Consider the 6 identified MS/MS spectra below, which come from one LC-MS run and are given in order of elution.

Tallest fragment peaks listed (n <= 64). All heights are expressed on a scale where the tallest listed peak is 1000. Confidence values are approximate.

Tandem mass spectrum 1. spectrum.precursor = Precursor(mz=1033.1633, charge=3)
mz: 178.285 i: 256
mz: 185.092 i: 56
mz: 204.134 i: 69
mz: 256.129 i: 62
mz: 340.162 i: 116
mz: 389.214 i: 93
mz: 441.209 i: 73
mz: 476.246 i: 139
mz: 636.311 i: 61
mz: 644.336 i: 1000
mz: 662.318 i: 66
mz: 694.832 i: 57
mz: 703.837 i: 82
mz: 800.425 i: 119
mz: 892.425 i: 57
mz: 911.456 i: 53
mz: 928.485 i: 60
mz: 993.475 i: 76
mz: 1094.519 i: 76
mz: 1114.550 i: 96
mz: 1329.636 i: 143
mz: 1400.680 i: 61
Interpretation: NPQPQAQQTTQTTTTAAGSAADQGVPASGQGK, probability 90%
Modified residues: none | Intensity explained: 82% | Backbone bonds with an ion: 14 of 31 | Order not shown by the fragments: N1-Q3, P4-A6, Q11-A16, G18-A20, A21-D22, G24-V25, P26-A27, G29-Q30, G31-K32
Fragment assignments:
- 204.13: y2
- 256.13: internal PAS
- 340.16: b3
- 389.21: y4
- 441.21: internal PASGQ
- 476.25: y5
- 636.31: b6
- 644.34: y7
- 800.43: y9
- 892.43: b8
- 911.46: y10-NH3
- 928.49: y10
- 993.48: b9
- 1094.52: b10
- 1114.55: y12
- 1329.64: y15
- 1400.68: y16

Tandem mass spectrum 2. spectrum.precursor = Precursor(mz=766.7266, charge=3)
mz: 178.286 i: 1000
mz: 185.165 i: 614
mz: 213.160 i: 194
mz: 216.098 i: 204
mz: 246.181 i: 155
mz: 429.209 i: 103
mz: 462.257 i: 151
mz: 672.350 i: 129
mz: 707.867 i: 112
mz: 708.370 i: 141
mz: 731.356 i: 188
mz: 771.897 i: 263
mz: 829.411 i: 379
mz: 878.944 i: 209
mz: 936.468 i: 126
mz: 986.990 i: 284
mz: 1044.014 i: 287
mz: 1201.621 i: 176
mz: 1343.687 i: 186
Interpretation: LVNTNVDQAAAASGRVPGDSEVK, probability 90%
Modified residues: none | Intensity explained: 65% | Backbone bonds with an ion: 10 of 22 | Order not shown by the fragments: L1-V2, N3-N5, A12-V16, P17-D19, S20-E21, V22-K23
Fragment assignments:
- 185.17: a2
- 213.16: b2
- 216.10: internal NT
- 246.18: y2
- 429.21: internal VNTN
- 462.26: y4
- 672.35: y14++
- 707.87: y15++
- 708.37: y15++ isotope
- 731.36: y7
- 771.90: y16++
- 829.41: y17++
- 878.94: y18++
- 1201.62: y12
- 1343.69: y14

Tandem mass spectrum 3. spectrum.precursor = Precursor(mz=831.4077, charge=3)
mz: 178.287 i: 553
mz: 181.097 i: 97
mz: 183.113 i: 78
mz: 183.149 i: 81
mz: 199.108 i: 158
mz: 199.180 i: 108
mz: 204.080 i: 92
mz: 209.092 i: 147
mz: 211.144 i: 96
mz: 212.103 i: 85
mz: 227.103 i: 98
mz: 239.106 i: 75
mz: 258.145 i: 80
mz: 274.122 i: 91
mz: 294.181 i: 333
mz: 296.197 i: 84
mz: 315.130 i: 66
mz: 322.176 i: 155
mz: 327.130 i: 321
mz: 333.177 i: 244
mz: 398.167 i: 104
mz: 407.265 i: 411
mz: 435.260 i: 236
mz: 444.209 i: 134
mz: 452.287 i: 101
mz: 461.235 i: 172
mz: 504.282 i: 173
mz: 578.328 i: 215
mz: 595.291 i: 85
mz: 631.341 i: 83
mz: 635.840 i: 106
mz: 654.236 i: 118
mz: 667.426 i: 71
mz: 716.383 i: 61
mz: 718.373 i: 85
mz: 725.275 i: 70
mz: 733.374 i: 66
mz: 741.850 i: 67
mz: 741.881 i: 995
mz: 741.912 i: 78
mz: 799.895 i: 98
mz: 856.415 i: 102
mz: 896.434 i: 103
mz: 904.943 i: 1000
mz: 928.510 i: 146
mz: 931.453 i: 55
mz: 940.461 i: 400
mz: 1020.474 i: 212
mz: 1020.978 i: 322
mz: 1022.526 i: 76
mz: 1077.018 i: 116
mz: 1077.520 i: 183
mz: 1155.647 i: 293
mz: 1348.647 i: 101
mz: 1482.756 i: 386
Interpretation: EPILC(cam)APNDPDDARPLSAVQGEK, probability 99%
Modified residues: carbamidomethylation on C5 | Intensity explained: 72% | Backbone bonds with an ion: 14 of 22 | Order not shown by the fragments: E1-P2, N8-D9, P10-D11, A13-R14, P15-L16, A18-V19, G21-K23
Fragment assignments:
- 183.15: internal PI-CO
- 199.11: a2
- 209.09: b2-H2O
- 211.14: internal PI
- 212.10: internal PN
- 227.10: b2
- 258.15: y2-H2O
- 274.12: internal LC(cam)
- 315.13: internal QGE
- 322.18: b3-H2O
- 327.13: internal PND
- 333.18: y3
- 398.17: internal APND
- 435.26: b4-H2O
- 444.21: y4-NH3
- 461.24: y4
- 578.33: y11++
- 595.29: b5-H2O
- 631.34: y6
- 635.84: y12++
- 654.24: internal PNDPDD
- 718.37: y7
- 733.37: y14-NH3++
- 741.88: y14++
- 856.42: y16++
- 896.43: y17-NH3++
- 904.94: y17++
- 928.51: y9
- 940.46: y18++
- 1020.47: y19++
- 1020.98: y19++ isotope
- 1077.02: y20++
- 1077.52: y20++ isotope
- 1155.65: y11
- 1482.76: y14

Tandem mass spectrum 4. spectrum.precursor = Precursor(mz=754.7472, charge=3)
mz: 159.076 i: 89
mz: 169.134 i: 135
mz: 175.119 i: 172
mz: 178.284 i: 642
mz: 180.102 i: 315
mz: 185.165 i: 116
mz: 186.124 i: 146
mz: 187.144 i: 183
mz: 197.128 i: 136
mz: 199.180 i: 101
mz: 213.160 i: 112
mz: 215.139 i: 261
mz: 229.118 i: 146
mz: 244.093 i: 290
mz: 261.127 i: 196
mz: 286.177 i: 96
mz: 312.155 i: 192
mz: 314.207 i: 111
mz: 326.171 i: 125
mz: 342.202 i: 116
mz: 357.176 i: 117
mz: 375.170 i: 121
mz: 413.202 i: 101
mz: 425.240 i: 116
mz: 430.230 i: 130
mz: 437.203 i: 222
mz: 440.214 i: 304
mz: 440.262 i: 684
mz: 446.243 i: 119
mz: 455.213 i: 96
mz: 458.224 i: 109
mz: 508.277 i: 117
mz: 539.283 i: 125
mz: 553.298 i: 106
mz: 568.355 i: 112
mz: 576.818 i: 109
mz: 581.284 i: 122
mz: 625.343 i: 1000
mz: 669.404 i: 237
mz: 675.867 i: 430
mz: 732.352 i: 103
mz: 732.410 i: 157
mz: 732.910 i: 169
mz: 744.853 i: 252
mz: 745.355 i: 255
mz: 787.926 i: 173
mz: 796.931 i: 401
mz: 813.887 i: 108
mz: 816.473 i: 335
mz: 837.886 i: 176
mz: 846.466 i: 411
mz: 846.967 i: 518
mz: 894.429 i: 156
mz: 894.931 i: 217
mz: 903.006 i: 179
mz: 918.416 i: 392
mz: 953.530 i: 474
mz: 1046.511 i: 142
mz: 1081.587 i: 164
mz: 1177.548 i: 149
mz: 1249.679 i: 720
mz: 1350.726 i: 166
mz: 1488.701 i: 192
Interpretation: GDALTLVELTPAQHFTKPPAR, probability 99%
Modified residues: none | Intensity explained: 64% | Backbone bonds with an ion: 16 of 20 | Order not shown by the fragments: G1-A3, P18-A20
Fragment assignments:
- 175.12: y1
- 185.17: internal LV-CO
- 187.14: internal LT-CO
- 197.13: internal LT-H2O
- 213.16: internal LV
- 215.14: internal LT
- 229.12: internal VE
- 244.09: b3
- 286.18: internal ALT
- 314.21: internal TLV
- 342.20: internal LVE
- 357.18: b4
- 430.23: a5
- 440.21: b5-H2O
- 440.26: y4
- 458.22: b5
- 553.30: b6-H2O
- 568.36: y5
- 576.82: y10++
- 581.28: internal PAQHF
- 625.34: y11++
- 669.40: y6
- 675.87: y12++
- 732.41: y13++
- 732.91: y13++ isotope
- 787.93: y14-H2O++
- 796.93: y14++
- 816.47: y7
- 846.47: y15++
- 846.97: y15++ isotope
- 903.01: y16++
- 953.53: y8
- 1081.59: y9
- 1249.68: y11
- 1350.73: y12

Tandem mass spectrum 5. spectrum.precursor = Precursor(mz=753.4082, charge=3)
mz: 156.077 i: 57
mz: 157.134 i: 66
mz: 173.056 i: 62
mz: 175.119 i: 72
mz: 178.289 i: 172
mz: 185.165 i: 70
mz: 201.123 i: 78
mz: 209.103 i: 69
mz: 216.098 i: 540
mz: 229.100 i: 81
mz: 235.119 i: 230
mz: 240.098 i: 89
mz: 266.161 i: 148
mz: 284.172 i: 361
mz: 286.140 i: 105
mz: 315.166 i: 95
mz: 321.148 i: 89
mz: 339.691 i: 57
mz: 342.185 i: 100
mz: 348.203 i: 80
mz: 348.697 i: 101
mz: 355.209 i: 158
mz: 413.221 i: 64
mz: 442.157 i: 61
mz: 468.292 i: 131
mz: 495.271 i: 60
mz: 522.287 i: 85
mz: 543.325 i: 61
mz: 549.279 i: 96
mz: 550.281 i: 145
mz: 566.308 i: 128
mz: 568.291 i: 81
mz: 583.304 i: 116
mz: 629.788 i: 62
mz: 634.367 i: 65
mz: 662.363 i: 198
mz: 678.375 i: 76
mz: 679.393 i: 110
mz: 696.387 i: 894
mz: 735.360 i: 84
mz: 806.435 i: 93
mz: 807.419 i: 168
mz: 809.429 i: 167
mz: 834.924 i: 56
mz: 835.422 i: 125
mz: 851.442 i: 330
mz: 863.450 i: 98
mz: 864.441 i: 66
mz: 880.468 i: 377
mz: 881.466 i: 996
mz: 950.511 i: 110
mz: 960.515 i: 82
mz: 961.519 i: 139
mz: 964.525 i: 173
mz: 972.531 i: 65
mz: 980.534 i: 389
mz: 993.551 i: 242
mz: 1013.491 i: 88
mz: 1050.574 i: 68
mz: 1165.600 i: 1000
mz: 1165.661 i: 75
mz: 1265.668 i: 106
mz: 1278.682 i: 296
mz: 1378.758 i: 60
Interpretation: TNVPHIFAIGDIVGQPMLAHK, probability 99%
Modified residues: none | Intensity explained: 76% | Backbone bonds with an ion: 15 of 20 | Order not shown by the fragments: T1-N2, P4-H5, G14-Q15, P16-M17, H20-K21
Fragment assignments:
- 173.06: internal GD
- 209.10: internal AH
- 216.10: b2
- 229.10: internal PM
- 235.12: internal PH
- 266.16: y2-H2O
- 284.17: y2
- 286.14: internal IGD
- 315.17: b3
- 342.19: internal PML
- 348.20: internal PHI
- 348.70: y6++
- 355.21: y3
- 413.22: internal PMLA
- 468.29: y4
- 495.27: internal PHIF
- 549.28: b5
- 550.28: internal PMLAH
- 566.31: internal PHIFA
- 583.30: b11++
- 634.37: a6
- 662.36: b6
- 679.39: internal PHIFAI
- 696.39: y6
- 807.42: y7-NH3
- 809.43: b7
- 864.44: y8-NH3
- 880.47: b8
- 881.47: y8
- 972.53: y18++
- 980.53: y9
- 993.55: b9
- 1050.57: b10
- 1165.60: b11
- 1265.67: y12
- 1278.68: b12
- 1378.76: y13

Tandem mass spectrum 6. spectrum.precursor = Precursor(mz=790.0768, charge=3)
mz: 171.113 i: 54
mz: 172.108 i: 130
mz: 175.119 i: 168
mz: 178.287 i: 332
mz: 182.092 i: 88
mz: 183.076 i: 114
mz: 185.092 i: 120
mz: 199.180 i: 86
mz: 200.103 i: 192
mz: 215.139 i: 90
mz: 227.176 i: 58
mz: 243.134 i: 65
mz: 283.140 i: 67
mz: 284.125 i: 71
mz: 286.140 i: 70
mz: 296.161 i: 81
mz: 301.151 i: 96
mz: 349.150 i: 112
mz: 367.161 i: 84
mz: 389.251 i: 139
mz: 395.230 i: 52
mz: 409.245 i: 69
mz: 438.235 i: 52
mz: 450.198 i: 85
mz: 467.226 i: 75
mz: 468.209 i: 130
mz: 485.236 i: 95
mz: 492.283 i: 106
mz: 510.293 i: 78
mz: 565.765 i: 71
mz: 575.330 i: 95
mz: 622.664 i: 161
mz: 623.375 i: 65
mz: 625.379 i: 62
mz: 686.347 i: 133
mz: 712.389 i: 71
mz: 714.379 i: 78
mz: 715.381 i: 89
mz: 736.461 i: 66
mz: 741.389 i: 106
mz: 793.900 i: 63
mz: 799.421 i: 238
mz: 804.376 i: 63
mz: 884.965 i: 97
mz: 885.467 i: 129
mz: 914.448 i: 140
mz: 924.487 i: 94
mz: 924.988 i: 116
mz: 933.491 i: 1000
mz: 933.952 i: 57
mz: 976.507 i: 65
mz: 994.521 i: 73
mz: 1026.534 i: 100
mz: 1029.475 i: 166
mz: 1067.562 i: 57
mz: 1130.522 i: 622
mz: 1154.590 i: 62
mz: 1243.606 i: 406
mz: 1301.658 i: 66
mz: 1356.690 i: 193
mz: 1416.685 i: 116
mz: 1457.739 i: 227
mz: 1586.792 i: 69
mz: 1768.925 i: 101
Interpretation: QATTTPPTLTLITDDSHWTLR, probability 99%
Modified residues: none | Intensity explained: 67% | Backbone bonds with an ion: 15 of 20 | Order not shown by the fragments: Q1-A2, P7-L9, T19-L20
Fragment assignments:
- 172.11: a2
- 175.12: y1
- 182.09: b2-H2O
- 183.08: b2-NH3
- 199.18: internal LI-CO
- 200.10: b2
- 215.14: internal TL
- 227.18: internal LI
- 283.14: b3-H2O
- 284.13: b3-NH3
- 296.16: internal TPP
- 301.15: b3
- 389.25: y3
- 409.25: internal PPTL
- 485.24: b5-H2O
- 510.29: internal PPTLT
- 565.77: y9++
- 575.33: y4
- 623.38: internal PPTLTL
- 712.39: y5
- 799.42: y6
- 884.97: y15++
- 885.47: y15++ isotope
- 914.45: y7
- 924.49: y16-H2O++
- 924.99: y16-H2O++ isotope
- 933.49: y16++
- 994.52: b10-H2O
- 1029.48: y8
- 1130.52: y9
- 1243.61: y10
- 1356.69: y11
- 1457.74: y12
- 1768.93: y15

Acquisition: Species: Escherichia coli. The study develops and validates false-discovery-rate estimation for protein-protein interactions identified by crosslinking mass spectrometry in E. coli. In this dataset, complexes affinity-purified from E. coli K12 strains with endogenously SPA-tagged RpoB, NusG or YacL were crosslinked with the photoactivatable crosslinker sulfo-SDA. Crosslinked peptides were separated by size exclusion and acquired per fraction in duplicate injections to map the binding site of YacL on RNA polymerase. For digestion, trypsin was used. The mass spectrometer used for acquisition was Orbitrap Fusion Lumos.